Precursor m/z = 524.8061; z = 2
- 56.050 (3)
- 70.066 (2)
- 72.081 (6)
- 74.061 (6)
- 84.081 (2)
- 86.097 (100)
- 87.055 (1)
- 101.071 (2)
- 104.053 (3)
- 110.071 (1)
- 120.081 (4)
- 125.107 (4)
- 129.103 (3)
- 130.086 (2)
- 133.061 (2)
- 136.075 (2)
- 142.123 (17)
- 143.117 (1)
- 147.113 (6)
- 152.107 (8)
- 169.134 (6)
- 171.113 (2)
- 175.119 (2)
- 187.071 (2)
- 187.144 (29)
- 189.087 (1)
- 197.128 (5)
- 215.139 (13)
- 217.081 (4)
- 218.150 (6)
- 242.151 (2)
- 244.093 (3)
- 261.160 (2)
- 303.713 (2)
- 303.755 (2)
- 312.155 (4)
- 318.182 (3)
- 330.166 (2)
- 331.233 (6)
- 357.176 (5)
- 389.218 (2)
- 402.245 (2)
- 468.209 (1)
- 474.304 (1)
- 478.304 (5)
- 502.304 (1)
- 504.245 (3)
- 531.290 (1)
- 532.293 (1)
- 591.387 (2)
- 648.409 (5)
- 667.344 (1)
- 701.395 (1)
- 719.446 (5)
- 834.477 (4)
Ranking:
- LTDAGLFLAK (99%)
Mods: none
Formula: C49H81N11O14
Matched intensity: 76%
Backbone bonds with an ion: 8 of 9
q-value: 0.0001
Taxon: Fructobacillus tropaeoli
Measured neutral mass: 1047.598 Da
Order taken from the database: L1-T2
Peak annotations: 74.061 imm T, 84.081 imm K-NH3, 86.097 imm L/I, 120.081 imm F, 129.103 y1-H2O, 130.086 y1-NH3, 143.117 internal-GL-CO, 147.113 y1, 171.113 internal-GL, 187.071 internal-DA, 187.144 a2, 189.087 internal-TD-CO, 197.128 b2-H2O, 215.139 b2, 217.081 internal-TD, 218.150 y2, 242.151 internal-AGL, 244.093 internal-DAG, 261.160 internal-LF, 312.155 b3-H2O, 318.182 internal-GLF, 330.166 b3, 331.233 y3, 357.176 internal-DAGL, 389.218 internal-AGLF, 478.304 y4, 591.387 y5, 648.409 y6, 719.446 y7, 834.477 y8

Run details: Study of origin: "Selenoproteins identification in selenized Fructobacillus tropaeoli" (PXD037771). Derived from Fructobacillus tropaeoli. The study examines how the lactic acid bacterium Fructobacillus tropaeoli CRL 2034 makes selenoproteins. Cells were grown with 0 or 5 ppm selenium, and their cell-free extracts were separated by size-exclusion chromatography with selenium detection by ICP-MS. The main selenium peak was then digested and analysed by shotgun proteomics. Conditions of this sample: strain: CRL 2034; material: cell-free extract; medium: MRSf; time: 24 h growth; extract: size-exclusion chromatography selenium peak fraction, trypsin digest. Digestion of the proteins employed trypsin. Instrument = Q Exactive HF; fragmentation = HCD.